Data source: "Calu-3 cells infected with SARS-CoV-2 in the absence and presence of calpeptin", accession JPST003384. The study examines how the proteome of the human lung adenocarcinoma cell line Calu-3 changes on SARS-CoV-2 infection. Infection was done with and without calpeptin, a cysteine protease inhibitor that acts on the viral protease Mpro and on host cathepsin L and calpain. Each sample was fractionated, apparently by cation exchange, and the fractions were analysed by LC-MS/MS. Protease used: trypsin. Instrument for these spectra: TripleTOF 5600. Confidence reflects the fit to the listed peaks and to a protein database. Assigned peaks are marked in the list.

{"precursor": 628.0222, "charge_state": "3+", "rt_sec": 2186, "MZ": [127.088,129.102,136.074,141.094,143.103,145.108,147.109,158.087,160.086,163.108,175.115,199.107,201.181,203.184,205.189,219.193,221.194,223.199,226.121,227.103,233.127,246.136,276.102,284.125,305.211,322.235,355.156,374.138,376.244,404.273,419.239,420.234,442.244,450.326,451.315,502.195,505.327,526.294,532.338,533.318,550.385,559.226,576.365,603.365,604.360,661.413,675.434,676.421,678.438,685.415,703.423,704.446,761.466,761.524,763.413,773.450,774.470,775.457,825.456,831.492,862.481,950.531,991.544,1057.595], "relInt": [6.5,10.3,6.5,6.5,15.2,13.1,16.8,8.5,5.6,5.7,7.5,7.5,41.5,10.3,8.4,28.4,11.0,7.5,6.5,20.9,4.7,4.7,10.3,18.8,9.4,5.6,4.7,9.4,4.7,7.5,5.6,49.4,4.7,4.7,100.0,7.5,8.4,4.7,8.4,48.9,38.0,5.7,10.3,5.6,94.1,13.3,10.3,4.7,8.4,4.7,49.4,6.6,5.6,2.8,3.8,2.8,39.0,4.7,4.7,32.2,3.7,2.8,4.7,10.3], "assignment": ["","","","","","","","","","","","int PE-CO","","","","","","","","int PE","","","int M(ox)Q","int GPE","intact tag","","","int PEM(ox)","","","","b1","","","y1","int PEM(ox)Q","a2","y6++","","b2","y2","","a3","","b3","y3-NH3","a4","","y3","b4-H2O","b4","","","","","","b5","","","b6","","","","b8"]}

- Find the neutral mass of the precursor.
  Subtract 1.00728 from the m/z and multiply the result by 3: 1881.045 Da.

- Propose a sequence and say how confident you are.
  (itraq8)-DLAVAGPEM(ox)QVK(itraq8) (prob. 99%)

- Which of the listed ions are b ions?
  b1, b2, b3, b4, b5, b6 and b8.

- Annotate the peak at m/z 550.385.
  m/z 550.385 represents y2, namely the last 2 residues (VK), charge 1+.

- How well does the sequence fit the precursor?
  Since the calculated m/z is 628.0236, the error works out to -2.3 ppm.